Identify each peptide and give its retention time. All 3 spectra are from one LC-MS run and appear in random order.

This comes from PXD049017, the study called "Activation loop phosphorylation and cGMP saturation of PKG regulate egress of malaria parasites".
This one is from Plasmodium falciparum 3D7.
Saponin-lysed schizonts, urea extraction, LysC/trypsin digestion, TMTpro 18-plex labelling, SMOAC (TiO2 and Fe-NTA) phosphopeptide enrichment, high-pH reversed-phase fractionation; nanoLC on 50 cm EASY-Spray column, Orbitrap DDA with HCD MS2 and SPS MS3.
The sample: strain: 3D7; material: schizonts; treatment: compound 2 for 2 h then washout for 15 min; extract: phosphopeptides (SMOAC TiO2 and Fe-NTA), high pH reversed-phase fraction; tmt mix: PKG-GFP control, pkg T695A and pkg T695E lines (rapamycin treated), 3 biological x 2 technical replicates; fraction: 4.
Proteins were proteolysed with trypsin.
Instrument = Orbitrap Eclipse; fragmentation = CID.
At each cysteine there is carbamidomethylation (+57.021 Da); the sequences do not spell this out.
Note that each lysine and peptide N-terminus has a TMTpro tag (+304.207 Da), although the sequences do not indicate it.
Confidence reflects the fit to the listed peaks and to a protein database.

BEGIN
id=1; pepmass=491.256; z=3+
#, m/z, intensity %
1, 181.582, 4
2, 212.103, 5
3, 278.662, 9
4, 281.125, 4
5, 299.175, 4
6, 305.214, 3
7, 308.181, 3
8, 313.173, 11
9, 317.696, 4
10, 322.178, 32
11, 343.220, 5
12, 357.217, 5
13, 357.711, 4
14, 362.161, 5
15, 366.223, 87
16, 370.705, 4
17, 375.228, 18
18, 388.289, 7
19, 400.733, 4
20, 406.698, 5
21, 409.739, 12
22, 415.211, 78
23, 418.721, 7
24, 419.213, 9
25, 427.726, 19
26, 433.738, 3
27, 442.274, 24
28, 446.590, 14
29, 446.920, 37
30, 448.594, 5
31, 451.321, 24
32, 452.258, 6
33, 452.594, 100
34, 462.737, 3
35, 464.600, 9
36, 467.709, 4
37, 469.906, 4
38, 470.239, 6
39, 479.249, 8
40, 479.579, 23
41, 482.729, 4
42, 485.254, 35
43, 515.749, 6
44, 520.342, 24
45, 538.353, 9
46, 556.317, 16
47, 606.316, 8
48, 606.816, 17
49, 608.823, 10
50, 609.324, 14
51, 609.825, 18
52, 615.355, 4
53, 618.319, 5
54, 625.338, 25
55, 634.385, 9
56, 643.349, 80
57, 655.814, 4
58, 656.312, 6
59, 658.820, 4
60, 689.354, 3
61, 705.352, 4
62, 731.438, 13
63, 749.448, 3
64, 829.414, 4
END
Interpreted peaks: y1 (451.321) | y2 (618.319) | y4 (829.414) | y4^2 (415.211) | y6^2 (515.749) | b1 (442.274) | b2 (556.317) | b2^2 (278.662) | b3 (643.349) | b3^2 (322.178) | b4^2 (370.705) | b5^2 (427.726) | y2-H3PO4 (520.342) | y3-H3PO4 (634.385) | y3-H3PO4^2 (317.696) | y4-H3PO4 (731.438) | y4-H3PO4^2 (366.223) | y4-NH3^2 (406.698) | y5-H3PO4^2 (409.739) | b3-H2O (625.338) | b3-H2O^2 (313.173) | b5-H2O^2 (418.721) | b5-NH3^2 (419.213) | a3 (615.355) | precursor-H2O^3 (485.254) | PN internal (212.103) | cleaved tag (305.214)
Shortlist:
  HNSPNS[Phospho]K, 99%
RT (min): 24.6

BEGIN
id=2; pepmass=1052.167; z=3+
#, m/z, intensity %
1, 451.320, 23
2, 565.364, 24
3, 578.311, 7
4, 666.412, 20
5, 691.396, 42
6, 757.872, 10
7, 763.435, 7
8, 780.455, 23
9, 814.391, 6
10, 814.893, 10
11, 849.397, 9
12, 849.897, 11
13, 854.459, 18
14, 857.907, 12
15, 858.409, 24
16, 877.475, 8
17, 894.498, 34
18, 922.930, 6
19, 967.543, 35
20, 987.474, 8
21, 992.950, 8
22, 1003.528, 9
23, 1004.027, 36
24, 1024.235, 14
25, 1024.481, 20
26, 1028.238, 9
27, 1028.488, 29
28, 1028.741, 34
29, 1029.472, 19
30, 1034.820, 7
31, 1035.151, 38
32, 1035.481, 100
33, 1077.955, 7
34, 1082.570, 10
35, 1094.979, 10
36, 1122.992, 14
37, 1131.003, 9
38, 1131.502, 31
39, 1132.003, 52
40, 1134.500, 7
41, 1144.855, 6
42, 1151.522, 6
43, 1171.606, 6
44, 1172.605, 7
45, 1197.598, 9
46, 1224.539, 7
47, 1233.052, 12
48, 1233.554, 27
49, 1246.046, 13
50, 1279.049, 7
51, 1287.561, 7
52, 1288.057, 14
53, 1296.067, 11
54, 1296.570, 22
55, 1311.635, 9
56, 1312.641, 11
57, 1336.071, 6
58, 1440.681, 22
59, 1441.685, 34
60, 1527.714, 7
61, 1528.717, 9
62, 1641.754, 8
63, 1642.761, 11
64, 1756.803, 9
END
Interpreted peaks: y1 (451.320) | y2 (565.364) | y3 (666.412) | y4 (780.455) | y5 (894.498) | y7 (1171.606) | y11^2 (814.391) | y12^2 (857.907) | b3 (578.311) | b4 (691.396) | b5 (854.459) | b6 (967.543) | b7 (1082.570) | b8 (1197.598) | b9 (1311.635) | b10 (1440.681) | b11 (1527.714) | b12 (1641.754) | y4-NH3 (763.435) | y5-NH3 (877.475) | y12-NH3^2 (849.397) | y11^2+i (814.893) | y12-NH3^2+i (849.897) | y12^2+i (858.409) | y7+i (1172.605) | b9+i (1312.641) | b10+i (1441.685) | b11+i (1528.717) | b12+i (1642.761)
Shortlist:
  SDAIYIDDNESNNNNNYNNTNK, 99%
RT (min): 65.6

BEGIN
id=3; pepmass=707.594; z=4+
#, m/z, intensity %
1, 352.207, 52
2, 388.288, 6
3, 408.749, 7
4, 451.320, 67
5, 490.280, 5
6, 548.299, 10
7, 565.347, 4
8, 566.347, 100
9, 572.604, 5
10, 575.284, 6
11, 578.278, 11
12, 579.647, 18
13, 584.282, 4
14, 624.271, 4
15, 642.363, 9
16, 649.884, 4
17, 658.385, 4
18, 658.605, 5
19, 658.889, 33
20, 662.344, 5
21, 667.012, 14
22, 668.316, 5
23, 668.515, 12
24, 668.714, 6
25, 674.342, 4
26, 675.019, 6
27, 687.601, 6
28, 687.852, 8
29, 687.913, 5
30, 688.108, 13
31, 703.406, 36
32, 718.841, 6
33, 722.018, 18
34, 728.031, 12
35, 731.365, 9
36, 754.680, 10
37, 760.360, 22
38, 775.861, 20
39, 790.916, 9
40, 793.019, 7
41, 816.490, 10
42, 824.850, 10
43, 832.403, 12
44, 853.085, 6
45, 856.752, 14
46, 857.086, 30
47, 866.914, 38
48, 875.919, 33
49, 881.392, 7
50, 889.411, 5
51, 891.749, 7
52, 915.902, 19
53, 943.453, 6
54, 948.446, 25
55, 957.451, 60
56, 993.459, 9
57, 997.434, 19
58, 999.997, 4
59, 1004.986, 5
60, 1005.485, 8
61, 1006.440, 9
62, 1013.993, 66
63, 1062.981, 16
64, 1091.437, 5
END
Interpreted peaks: y1 (451.320) | y2 (566.347) | y3 (703.406) | y3^2 (352.207) | y4 (816.490) | y4^2 (408.749) | y5^2 (490.280) | y11^2 (790.916) | y12^3 (579.647) | y14^3 (667.012) | b2 (548.299) | b3 (662.344) | b6 (1091.437) | b7^2 (624.271) | b11^2 (824.850) | b12^2 (881.392) | b14^2 (1006.440) | b15^2 (1062.981) | b16^3 (754.680) | b17^3 (793.019) | b4-H3PO4 (731.365) | b6-H3PO4 (993.459) | b7-H3PO4^2 (575.284) | b10-H3PO4^2 (718.841) | b11-H3PO4^2 (775.861) | b12-H3PO4^2 (832.403) | b13-H3PO4^2 (875.919) | b13-H2O^2 (915.902) | b14-H3PO4^2 (957.451) | b14-H2O^2 (997.434) | b15-H3PO4^2 (1013.993)
Shortlist:
  NENS[Phospho]FDRSEANISYIHDK, 99%
RT (min): 66.4